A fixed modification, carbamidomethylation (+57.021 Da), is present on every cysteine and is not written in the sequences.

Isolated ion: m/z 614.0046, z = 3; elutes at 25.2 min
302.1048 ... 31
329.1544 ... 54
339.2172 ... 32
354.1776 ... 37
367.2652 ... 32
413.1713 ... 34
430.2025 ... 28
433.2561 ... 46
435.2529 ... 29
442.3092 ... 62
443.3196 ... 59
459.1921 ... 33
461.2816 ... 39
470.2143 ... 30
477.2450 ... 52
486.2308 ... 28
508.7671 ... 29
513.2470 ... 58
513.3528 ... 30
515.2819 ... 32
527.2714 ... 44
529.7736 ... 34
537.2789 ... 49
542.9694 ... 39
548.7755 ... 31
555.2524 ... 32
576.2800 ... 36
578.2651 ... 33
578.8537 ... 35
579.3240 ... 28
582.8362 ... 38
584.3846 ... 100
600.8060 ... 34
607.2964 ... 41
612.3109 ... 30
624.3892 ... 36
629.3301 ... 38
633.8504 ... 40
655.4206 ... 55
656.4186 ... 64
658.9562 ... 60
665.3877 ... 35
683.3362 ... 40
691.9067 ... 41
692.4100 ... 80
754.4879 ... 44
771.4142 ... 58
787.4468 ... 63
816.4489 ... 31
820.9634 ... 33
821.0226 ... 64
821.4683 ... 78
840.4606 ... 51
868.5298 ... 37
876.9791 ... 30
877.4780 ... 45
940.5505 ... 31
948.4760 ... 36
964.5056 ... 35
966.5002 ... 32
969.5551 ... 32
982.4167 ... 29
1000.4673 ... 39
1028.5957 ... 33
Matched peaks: 442.3092 (y4), 513.3528 (y5), 584.3846 (y6), 655.4206 (y7), 754.4879 (y8), 435.2529 (y9^2+), 940.5505 (y10), 691.9067 (y14^2+), 820.9634 (y16^2+), 329.1544 (b3), 633.8504 (y13-NH3^2+), 477.2450 (b9-H2O^2+)
Candidate: AQEEVQKSADVAAAPVVK (fairly high)
Mods: none | Formula: C79H134N22O28 | Backbone bonds with an ion: 10 of 17 | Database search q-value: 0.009 | Measured neutral mass: 1838.992 Da

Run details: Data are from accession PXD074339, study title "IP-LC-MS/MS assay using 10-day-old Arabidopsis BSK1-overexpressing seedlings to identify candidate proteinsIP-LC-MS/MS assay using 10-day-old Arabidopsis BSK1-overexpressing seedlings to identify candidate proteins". Organism: Arabidopsis thaliana. Recorded for this sample: material: seedlings; time: 10 days; extract: anti-GFP immunoprecipitation. Enzymatic digestion was performed using trypsin. Peptides were fragmented with CID and the spectra were recorded on timsTOF Pro.